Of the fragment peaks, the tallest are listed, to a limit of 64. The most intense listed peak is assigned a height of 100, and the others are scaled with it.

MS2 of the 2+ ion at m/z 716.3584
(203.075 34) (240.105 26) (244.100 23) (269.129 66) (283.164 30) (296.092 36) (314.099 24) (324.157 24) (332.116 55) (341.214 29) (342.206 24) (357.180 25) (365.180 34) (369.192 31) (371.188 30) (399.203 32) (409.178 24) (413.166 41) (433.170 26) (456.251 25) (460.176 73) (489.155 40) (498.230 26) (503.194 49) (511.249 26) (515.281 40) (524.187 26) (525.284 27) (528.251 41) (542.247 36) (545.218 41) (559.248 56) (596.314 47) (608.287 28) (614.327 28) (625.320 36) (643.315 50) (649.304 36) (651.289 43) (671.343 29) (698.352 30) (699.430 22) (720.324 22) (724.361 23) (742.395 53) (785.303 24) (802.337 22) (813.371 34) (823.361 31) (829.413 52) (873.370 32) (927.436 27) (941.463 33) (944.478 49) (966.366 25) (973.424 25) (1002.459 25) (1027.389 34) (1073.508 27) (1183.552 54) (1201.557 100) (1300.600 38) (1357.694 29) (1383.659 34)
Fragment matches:
b6	643.32
b7 +V	742.40
b8 +S	829.41
b9 +D	944.48
b10 +E	1073.51
b11 +Q	1201.56
b12 +V	1300.60
y3-NH3	342.21
b3-H2O	269.13
b5-NH3	511.25
b6-H2O	625.32
b7-H2O	724.36
b9-NH3	927.44
b11-H2O	1183.55
SDE-H2O internal	314.10
SDE internal	332.12
LQD internal	357.18
LQDV internal	456.25
SDEQ internal	460.18
Top candidate: AQSLQDVSDEQVL
Match probability: 0.99
Close rivals: none in contention
Modified residues: none
Elemental formula: C59H98N16O25
Error: +9.3 ppm
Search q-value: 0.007
From protein: Protein diaphanous homolog 1 (DIAPH1, O60610)
Protein positions: 81-93
Taxon: Homo sapiens

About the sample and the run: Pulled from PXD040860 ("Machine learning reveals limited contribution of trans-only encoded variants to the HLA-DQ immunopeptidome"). Sample source (organism): Homo sapiens. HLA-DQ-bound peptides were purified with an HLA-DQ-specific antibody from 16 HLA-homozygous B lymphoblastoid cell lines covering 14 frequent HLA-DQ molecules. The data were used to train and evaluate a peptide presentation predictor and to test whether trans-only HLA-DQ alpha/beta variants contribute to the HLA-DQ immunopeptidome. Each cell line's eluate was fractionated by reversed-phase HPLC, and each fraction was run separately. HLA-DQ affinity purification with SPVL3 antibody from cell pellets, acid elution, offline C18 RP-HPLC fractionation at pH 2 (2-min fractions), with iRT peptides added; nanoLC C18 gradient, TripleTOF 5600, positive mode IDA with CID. Sample details: run type: fraction series; strain: IHW09063; material: HLA-homozygous B lymphoblastoid cells; medium: RPMI with 15% fetal bovine serum and sodium pyruvate; extract: HLA-DQ-bound peptides (SPVL3 antibody affinity eluate); fraction: RP-HPLC fraction 20. Take into account that no protease digestion was applied to these peptides. Recorded on TripleTOF 5600.